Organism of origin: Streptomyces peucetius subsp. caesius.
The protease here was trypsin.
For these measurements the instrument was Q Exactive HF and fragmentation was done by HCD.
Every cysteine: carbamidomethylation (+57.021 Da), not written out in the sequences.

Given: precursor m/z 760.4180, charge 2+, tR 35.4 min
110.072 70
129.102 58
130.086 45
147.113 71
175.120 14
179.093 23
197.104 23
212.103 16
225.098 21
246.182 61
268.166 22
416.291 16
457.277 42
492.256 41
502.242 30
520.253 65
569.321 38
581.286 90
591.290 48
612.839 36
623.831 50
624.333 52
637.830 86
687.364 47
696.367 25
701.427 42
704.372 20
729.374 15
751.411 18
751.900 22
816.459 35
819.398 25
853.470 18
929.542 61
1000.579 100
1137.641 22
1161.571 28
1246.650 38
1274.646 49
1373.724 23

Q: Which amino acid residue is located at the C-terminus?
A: Lysine, symbol K.

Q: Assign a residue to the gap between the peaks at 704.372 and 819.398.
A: The two peaks differ by 115.026; this matches aspartate (D), residue mass 115.027.

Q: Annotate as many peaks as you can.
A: y1 = 147.113 | y2 = 246.182 | y4 = 416.291 | y6 = 701.427 | y7 = 816.459 | y8 = 929.542 | y9 = 1000.579 | y10 = 1137.641 | y10^2+ = 569.321 | y11^2+ = 612.839 | b5 = 520.253 | b6 = 591.290 | b7 = 704.372 | b8 = 819.398 | b11 = 1161.571 | b11^2+ = 581.286 | b12 = 1274.646 | b12^2+ = 637.830 | b13 = 1373.724 | b13^2+ = 687.364 | y1-18 = 129.102 | y1-17 = 130.086 | b5-18 = 502.242 | a3 = 268.166 | a5 = 492.256 | a12 = 1246.650 | p-18^2+ = 751.411 | p-17^2+ = 751.900 | internal-SH-28 = 197.104 | internal-SH = 225.098 | immonium H = 110.072

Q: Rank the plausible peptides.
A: [-17.0265]-QAISHAIDREGIVK, probability 0.99

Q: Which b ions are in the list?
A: b5, b6, b7, b8, b11, b12 and b13.

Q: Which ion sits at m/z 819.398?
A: m/z 819.398 is b8: the first 8 residues (QAISHAID), charge 1+.

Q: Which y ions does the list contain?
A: y1, y2, y4, y6, y7, y8, y9, y10 and y11.